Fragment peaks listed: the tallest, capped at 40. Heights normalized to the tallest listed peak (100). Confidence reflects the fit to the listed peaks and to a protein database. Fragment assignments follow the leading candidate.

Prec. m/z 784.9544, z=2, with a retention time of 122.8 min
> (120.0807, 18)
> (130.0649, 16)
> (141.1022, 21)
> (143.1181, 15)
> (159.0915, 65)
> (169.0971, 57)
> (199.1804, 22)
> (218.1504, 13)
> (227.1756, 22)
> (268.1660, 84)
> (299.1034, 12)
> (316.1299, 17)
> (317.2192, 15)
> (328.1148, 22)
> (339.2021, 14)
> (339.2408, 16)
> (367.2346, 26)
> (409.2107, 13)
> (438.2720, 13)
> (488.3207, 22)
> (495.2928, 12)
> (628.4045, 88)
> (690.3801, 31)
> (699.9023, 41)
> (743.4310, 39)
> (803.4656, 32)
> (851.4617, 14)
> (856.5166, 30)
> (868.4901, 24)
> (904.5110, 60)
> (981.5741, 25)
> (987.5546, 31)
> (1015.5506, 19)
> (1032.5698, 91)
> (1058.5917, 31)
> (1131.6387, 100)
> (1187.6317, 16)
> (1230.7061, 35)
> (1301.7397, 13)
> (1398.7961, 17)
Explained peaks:
mz,ion
488.3207,y4
690.3801,y6
803.4656,y7
904.5110,y8
1032.5698,y9
1131.6387,y10
1230.7061,y11
1301.7397,y12
1398.7961,y13
699.9023,y13++
268.1660,b3
339.2021,b4
438.2720,b5
1015.5506,y9-NH3
143.1181,a2
141.1022,PA-CO internal
169.0971,PA internal
199.1804,LL-CO internal
227.1756,LL internal
367.2346,VPAV internal
495.2928,PAVVQ internal
Peptide call: AVPAVVQTLSDLLSR 99%
Modifications: none | Calculated mass: 1567.8934 Da | Share of listed intensity explained: 60% | Bonds covered: 9 of 14 | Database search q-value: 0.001 | Protein's organism: Mycobacterium tuberculosis | Neutral mass: 1567.894 Da | Stretches of unproven order: A1-V2, S10-D11, L12-R15

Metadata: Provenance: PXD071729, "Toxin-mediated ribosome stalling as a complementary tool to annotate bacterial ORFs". Origin (species): Mycobacterium tuberculosis H37Rv. The proteins were cleaved with trypsin. Measured on Orbitrap Eclipse.